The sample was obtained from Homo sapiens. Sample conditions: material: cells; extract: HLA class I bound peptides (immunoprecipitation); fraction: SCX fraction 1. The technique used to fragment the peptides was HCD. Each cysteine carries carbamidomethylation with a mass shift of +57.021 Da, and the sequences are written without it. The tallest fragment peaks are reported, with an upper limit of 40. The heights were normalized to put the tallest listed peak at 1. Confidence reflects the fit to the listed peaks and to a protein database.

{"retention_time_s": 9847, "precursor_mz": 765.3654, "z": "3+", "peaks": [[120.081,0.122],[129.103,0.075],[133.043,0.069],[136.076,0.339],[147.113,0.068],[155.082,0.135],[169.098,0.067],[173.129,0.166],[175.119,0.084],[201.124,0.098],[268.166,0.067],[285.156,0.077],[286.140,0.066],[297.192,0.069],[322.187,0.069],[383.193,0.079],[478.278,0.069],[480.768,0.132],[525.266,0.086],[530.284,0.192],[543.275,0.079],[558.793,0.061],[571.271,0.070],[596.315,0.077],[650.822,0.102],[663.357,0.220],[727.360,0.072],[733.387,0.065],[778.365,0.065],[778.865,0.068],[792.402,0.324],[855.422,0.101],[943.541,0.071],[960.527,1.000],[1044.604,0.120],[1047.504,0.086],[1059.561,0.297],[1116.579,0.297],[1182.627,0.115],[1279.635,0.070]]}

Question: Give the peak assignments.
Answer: immonium F at 120.081, immonium C(cam) at 133.043, immonium Y at 136.076, internal GP at 155.082, b2 at 169.098, y1 at 175.119, b3 at 268.166, internal GVQ at 285.156, internal AVD at 286.140, y2 at 322.187, b4 at 383.193, y4 at 478.278, y10++ at 530.284, a6 at 543.275, y11++ at 558.793, b6 at 571.271, y6 at 663.357, b8 at 727.360, y7 at 792.402, b9 at 855.422, y10 at 1059.561, y11 at 1116.579, y12 at 1279.635

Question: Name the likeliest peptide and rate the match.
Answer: PAVDTSGVQCYGPGIEGQGVFR
Certainty: 99%
Competing matches: none found

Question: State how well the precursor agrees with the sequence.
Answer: The calculated m/z comes out at 765.3672, for an error of -2.3 ppm.

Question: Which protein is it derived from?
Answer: Filamin-A (FLNA, P21333), residues 1251 to 1272.

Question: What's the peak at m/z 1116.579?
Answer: mz=1116.579; ion=y11; description=the last 11 residues (GPGIEGQGVFR), charge 1+

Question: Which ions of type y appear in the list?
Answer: y1, y2, y4, y6, y7, y10, y11 and y12.